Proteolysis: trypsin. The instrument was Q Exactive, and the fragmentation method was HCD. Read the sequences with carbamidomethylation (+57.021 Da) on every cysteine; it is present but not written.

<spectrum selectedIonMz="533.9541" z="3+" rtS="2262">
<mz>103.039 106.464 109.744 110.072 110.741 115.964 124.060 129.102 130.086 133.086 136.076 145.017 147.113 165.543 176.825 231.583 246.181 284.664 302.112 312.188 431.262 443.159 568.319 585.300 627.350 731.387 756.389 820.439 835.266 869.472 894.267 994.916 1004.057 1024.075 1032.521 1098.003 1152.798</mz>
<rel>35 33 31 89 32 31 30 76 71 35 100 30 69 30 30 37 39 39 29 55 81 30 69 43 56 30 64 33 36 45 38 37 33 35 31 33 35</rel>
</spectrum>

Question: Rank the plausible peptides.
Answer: LREIDELYHGQVK
Confidence in the match: very strong

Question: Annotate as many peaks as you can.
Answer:
immonium Y	136.076
immonium H	110.072
y_4	431.262
y_1-H2O	129.102
y_1-NH3	130.086
y_5	568.319
y_1	147.113
b_6	756.389
b_5	627.350
b_7	869.472
b_9++	585.300
y_5++	284.664
y_2	246.181
y_6	731.387

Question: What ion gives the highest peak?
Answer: The identity of the m/z 136.076 peak is immonium Y: the immonium ion of tyrosine.

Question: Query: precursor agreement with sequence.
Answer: Referenced to the computed m/z of 533.9545, the error is -0.7 ppm.

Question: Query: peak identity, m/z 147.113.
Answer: m/z 147.113 represents y_1, namely the last residue (K), charge 1+.

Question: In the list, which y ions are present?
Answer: y1, y2, y4, y5 and y6.